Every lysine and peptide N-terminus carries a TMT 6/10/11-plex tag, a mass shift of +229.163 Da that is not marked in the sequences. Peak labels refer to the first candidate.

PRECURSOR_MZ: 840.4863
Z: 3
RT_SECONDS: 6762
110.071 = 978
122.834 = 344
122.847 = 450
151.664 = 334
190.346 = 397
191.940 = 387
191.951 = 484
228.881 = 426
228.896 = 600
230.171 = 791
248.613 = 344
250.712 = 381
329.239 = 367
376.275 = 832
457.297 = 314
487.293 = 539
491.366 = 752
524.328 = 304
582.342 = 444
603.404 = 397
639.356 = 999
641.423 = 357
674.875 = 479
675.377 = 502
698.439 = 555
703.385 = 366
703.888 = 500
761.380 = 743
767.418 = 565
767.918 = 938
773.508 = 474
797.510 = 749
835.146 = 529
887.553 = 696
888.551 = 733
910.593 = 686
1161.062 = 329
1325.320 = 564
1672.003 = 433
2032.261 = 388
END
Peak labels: 376.28 [y1 +K]; 603.40 [y3 +QV]; 773.51 [y5 +GL]; 887.55 [y6 +N]; 329.24 [b1 +V]; 457.30 [b2 +Q]; 641.42 [b4 +AI]; 698.44 [b5 +G]; 797.51 [b6 +V]; 910.59 [b7 +L]; 524.33 [b8^2 +H]; 639.36 [b10^2 +DD]; 674.88 [b11^2 +A]; 703.39 [b12^2 +G]; 767.42 [b13^2 +Q]; 110.07 [immonium H]; 230.17 [whole tag]; 675.38 [b11^2 M+1]; 703.89 [b12^2 M+1]; 767.92 [b13^2 M+1]; 888.55 [y6 M+1]
Proposed peptides: {"VQAIGVLHDDAGQVNGLQVK": "99%"}
Modified residues: only the fixed ones; Formula: C105[13C]8H189N29[15N]2O33; Theoretical neutral mass: 2518.4273 Da; Error: +3.9 ppm; Matched intensity: 59%; Cleavages seen: 15 of 19; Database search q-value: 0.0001; Observed mass: 2518.437 Da

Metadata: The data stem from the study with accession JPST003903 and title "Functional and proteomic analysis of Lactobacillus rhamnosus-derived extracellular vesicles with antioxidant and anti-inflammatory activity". The sample was prepared from Lacticaseibacillus rhamnosus. Sample details: strain: BS-Pro-8 (KCTC 15876BP); material: bacterial vesicles (extracellular vesicles and cell-derived vesicles, pooled); method: TMT 6-plex, nano-LC C18, Orbitrap Exploris 480; tmt channels: extracellular vesicles and cell-derived vesicles. The enzyme used for digestion was trypsin. Note that fragmentation was by HCD.